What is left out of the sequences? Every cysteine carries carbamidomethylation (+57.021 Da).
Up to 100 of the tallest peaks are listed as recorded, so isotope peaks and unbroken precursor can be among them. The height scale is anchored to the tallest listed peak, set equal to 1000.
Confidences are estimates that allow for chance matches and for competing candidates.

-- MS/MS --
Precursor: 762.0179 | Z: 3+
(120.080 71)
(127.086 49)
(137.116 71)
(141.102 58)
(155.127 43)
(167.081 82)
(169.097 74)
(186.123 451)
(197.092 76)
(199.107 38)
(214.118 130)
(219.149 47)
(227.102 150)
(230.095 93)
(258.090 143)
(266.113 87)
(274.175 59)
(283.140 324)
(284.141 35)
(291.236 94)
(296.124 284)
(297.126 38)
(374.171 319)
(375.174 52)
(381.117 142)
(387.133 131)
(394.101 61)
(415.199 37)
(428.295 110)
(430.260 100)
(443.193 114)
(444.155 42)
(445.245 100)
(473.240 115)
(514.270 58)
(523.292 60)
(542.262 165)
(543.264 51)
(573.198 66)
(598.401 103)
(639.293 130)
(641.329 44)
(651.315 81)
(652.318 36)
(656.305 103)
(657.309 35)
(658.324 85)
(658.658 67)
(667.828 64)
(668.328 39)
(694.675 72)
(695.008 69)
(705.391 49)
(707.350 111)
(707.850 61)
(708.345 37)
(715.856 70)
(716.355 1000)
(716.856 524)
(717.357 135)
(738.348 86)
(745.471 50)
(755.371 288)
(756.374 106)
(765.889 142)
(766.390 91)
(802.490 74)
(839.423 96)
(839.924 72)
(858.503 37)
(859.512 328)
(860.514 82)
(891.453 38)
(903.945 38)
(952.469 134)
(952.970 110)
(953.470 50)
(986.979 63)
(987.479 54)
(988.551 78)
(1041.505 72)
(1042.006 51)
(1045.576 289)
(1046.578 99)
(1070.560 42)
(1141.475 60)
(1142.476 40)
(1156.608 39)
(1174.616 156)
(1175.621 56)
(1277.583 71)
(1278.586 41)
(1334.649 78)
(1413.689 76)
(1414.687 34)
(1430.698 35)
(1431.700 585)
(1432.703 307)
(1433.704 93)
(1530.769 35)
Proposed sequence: NVS(+79.97)PEFVPCEGEGGFGLHK(+8.01)K(+8.01)
Assignment confidence: confident, 99%
Could also be: none found
Modified residues: phosphorylation on S3, a heavy SILAC label on K19 and a heavy SILAC label on K20
Precursor neutral mass: 2283.032 Da
Peak annotations:
- y13 2+, 716.355
- y13, 1431.700
- y13 2+ isotope, 716.856
- a2, 186.123
- y8, 859.512
- b3-H3PO4, 283.140
- internal PEF, 374.171
- y13 isotope, 1432.703
- y10, 1045.576
- b7-H3PO4, 755.371
- y11, 1174.616
- internal PE, 227.102
- internal PC, 258.090
- b3, 381.117
- y14 2+, 765.889
- y13 2+ 2nd isotope, 717.357
- y17 2+, 952.469
- internal PCE, 387.133
- b2, 214.118
- internal PEFV, 473.240
- y13-H2O 2+, 707.350
- y3, 428.295
- y17 2+ isotope, 952.970
- b7-H3PO4 isotope, 756.374
- y5, 598.401
- b6-H3PO4, 656.305
- y8 2+, 430.260
- y10 isotope, 1046.578
- y15 2+, 839.423
- y2, 291.236
- internal PC-CO, 230.095
- y13 2nd isotope, 1433.704
- y14 2+ isotope, 766.390
- y8 isotope, 860.514
- y12, 1334.649
- y9, 988.551
- y13-H2O, 1413.689
- b2-NH3, 197.092
- y7, 802.490
- y15 2+ isotope, 839.924
- F immonium, 120.080
- y1-H2O, 137.116
- internal PCEGE, 573.198
- y12 2+, 667.828
- y18-H3PO4 2+, 986.979
- y13-H2O 2+ isotope, 707.850
- internal S(+79.97)PE, 394.101
- y10 2+, 523.292
- internal HK(+8.01), 274.175
- y11 isotope, 1175.621
- y18-H3PO4 2+ isotope, 987.479
- internal PEF isotope, 375.174
- y17 2+ 2nd isotope, 953.470
- y6, 745.471
- y1, 155.127
- internal PCEG, 444.155
- y11-H2O, 1156.608
- y12 2+ isotope, 668.328
- internal PE-CO, 199.107
- y16 2+, 903.945
- y13-H2O 2+ 2nd isotope, 708.345
- b6-H3PO4 isotope, 657.309
- b3-H3PO4 isotope, 284.141
- y14, 1530.769
- y13-H2O isotope, 1414.687

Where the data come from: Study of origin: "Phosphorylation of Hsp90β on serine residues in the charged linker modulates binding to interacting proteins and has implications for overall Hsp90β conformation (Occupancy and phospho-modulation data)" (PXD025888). The biological source of the sample is Homo sapiens. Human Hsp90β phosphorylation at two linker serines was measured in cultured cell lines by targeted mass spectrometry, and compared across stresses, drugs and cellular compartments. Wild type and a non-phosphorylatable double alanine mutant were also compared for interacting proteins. The measurements were made on Orbitrap Fusion.